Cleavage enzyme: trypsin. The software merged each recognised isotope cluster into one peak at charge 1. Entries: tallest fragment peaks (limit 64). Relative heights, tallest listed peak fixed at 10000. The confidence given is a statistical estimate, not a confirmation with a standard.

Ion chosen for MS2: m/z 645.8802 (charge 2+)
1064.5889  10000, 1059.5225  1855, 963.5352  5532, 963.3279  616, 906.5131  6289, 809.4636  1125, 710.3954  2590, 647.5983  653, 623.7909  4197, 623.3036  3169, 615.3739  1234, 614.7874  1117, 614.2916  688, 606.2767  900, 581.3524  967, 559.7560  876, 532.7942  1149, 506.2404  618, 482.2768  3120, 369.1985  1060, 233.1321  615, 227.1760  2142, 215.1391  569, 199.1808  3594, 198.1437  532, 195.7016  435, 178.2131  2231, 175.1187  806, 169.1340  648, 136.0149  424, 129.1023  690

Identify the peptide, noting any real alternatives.
LLTGPVEVLGHR, probability 99%

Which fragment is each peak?
1064.5889 y10
906.5131 y8
963.5352 y9
199.1808 a2
482.2768 y4
710.3954 b7
227.1760 b2
532.7942 y10^2+
809.4636 b8
369.1985 y3
581.3524 y5
175.1187 y1
215.1391 internal LT